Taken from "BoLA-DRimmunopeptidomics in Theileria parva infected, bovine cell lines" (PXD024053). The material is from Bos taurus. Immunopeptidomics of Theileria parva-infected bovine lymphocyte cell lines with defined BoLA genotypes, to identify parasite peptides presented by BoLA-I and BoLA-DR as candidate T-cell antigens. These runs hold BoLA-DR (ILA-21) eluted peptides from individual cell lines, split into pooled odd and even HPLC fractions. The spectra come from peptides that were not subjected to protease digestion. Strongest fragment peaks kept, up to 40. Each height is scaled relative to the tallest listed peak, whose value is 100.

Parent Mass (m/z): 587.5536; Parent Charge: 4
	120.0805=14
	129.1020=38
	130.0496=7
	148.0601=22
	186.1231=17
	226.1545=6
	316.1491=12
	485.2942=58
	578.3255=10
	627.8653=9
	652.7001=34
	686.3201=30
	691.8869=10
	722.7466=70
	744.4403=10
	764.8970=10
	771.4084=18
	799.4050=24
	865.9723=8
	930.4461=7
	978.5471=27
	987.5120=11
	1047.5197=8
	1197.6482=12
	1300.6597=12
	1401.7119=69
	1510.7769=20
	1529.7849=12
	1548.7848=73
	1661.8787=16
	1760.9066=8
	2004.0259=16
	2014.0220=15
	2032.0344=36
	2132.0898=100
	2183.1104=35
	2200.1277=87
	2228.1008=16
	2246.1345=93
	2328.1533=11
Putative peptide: TNERGQIFTLEKLDRETPAE
Posterior probability: 90%
Calculated mass: 2346.1816 Da
Precursor mass error: +1.6 ppm
Intensity explained: 62%
Bond coverage: 9 of 19
Organism: Bos taurus
Measured neutral mass: 2346.185 Da
Residues whose order the peaks leave open: E3-Q6, L10-K12, L13-T17, P18-A19
Matched peaks: 120.0805: immonium F; 130.0496: y1-H2O; 148.0601: y1; 316.1491: y3; 686.3201: b6; 771.4084: a7; 799.4050: b7; 930.4461: y8; 1047.5197: b9; 1300.6597: y11; 1401.7119: y12; 1548.7848: y13; 1661.8787: y14; 2014.0220: b17-H2O; 2032.0344: b17; 2132.0898: y18; 2183.1104: b19-NH3; 2200.1277: b19; 2246.1345: y19